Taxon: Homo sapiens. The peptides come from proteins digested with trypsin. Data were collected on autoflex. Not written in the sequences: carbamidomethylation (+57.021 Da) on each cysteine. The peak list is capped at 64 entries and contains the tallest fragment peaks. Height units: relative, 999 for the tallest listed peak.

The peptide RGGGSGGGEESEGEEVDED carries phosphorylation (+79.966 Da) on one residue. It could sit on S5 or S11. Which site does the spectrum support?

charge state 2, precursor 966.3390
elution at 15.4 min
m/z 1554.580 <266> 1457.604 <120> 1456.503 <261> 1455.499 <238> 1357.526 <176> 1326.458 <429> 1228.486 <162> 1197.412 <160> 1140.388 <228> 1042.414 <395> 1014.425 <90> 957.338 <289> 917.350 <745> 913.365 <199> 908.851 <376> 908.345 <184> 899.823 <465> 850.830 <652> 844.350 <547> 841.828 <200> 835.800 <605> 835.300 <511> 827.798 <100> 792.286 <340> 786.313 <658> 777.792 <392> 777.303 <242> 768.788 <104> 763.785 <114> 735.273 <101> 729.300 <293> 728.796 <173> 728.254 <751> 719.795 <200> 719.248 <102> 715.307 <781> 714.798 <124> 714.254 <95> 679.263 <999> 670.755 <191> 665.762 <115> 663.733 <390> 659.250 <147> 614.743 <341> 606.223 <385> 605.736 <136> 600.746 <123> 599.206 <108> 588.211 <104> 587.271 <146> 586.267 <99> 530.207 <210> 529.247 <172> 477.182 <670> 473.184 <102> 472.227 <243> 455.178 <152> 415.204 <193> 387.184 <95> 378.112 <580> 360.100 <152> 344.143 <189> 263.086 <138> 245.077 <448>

The assignment to S11 agrees with b6 at 472.227, b9 at 715.307 and b10 at 844.350, while the assignment to S5 does not. Position of the modification: S11. Written out: RGGGSGGGEES[Phospho]EGEEVDED.

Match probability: 0.99
Fragment assignments:
245.077	y2-18
263.086	y2
344.143	internal-EVD
360.100	y3-18
378.112	y3
415.204	b5
472.227	b6
473.184	internal-EEVD
477.182	y4
529.247	b7
586.267	b8
588.211	y5-18
599.206	b13^2
606.223	y5
614.743	b14-98^2
663.733	b14^2
679.263	b15-98^2
715.307	b9
719.248	b15-18^2
728.254	b15^2
728.796	b16-98^2
729.300	b16-98^2 iso1
735.273	y6
768.788	b16-18^2
777.792	b16^2
786.313	b17-98^2
792.286	y7
835.300	b17^2
835.800	b17^2 iso1
844.350	b10
850.830	b18-98^2
899.823	b18^2
913.365	b11-98
917.350	prec-98^2
957.338	prec-18^2
1042.414	b12-98
1140.388	b12
1197.412	b13
1228.486	b14-98
1326.458	b14
1357.526	b15-98
1455.499	b15
1456.503	b15 iso1
1554.580	b16